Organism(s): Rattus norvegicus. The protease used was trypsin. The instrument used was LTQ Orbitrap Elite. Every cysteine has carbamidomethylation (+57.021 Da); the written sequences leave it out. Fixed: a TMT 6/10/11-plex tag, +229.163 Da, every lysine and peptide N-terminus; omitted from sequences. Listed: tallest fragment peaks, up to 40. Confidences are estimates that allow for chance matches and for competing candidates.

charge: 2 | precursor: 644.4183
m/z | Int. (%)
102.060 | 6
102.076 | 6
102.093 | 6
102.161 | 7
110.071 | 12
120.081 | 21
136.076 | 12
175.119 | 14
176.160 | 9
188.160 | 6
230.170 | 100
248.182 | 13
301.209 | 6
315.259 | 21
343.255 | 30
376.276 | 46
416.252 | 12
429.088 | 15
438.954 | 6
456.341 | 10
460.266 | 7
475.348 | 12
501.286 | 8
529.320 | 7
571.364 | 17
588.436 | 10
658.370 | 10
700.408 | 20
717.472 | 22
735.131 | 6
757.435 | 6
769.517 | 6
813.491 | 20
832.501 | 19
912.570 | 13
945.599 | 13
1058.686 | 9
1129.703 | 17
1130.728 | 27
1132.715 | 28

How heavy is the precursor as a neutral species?
1286.822 Da. Working: subtract the proton mass 1.00728 from the m/z, then multiply by 2.

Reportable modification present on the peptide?
No, nothing to report.

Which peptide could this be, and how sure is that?
LLDELVK, confident, 99%

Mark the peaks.
230.170 is tag ion, 315.259 is a1, 343.255 is b1, 376.276 is y1, 456.341 is b2, 475.348 is y2, 571.364 is b3, 588.436 is y3, 700.408 is b4, 717.472 is y4, 813.491 is b5, 832.501 is y5, 912.570 is b6, 945.599 is y6